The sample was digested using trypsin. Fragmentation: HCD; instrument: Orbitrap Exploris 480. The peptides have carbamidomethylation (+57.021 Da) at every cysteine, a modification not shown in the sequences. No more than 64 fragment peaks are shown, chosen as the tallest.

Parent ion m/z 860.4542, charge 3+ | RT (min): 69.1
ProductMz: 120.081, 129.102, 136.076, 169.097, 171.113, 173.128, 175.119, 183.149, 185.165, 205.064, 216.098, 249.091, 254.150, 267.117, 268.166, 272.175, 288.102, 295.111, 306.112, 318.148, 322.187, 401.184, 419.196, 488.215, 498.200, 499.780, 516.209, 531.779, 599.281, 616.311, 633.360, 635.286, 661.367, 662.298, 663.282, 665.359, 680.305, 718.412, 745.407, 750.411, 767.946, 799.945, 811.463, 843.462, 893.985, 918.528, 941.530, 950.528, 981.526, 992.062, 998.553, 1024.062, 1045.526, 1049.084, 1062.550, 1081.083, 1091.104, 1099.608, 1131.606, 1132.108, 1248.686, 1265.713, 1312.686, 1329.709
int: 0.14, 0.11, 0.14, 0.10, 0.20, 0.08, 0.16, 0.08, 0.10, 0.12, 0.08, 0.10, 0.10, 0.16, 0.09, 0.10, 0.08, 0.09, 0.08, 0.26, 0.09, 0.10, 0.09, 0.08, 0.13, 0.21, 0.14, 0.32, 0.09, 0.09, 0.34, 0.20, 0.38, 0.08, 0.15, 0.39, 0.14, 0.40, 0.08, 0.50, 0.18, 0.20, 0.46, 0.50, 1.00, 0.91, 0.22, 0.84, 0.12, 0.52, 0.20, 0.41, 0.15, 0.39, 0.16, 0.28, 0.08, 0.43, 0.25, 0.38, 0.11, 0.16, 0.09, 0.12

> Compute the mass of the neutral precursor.
The expression (m/z − 1.00728) × 3 evaluates to 2578.341 Da.

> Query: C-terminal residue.
That is arginine (R).

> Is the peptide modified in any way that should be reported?
Yes, record oxidation on M3 and oxidation on M18.

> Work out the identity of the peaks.
y16++ 893.985 | y17-CH4SO++ 918.528 | y17++ 950.528 | y18-CH4SO++ 992.062 | y13++ 750.411 | y15++ 843.462 | y15-CH4SO++ 811.463 | y20-CH4SO++ 1099.608 | y18++ 1024.062 | y13-CH4SO++ 718.412 | y11++ 665.359 | y19-CH4SO++ 1049.084 | y20++ isotope 1132.108 | y11-CH4SO++ 633.360 | y8++ 531.779 | y19++ 1081.083 | b3 318.148 | y20++ 1131.606 | y17-H2O++ 941.530 | y8-CH4SO++ 499.780 | b2 171.113 | y14++ 799.945 | int(PQM(+15.99)VY) 635.286 | y8-CH4SO 998.553 | y14-CH4SO++ 767.946 | y8 1062.550 | y11-CH4SO 1265.713 | y1 175.119 | y8-NH3 1045.526 | b6-NH3 663.282 | imm(F) 120.081 | imm(Y) 136.076 | b5-NH3 516.209 | b6 680.305 | y11 1329.709 | int(GM(+15.99)) 205.064 | b3-CH4SO 254.150 | int(M(+15.99)T) 249.091 | int(PA) 169.097 | y2 272.175 | b4-H2O 401.184 | y11-NH3 1312.686 | int(GLP) 268.166 | b6-CH4SO 616.311 | b4 419.196 | int(TN) 216.098 | int(GM(+15.99)T-H2O) 288.102 | b6-H2O 662.298 | int(GM(+15.99)T) 306.112

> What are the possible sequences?
- LGM(+15.99)TNFLTSVGLPAVPQM(+15.99)VYRPR, 0.99

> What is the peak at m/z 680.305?
The ion b6 gives the peak at m/z 680.305; it corresponds to the first 6 residues (LGMTNF), charge 1+.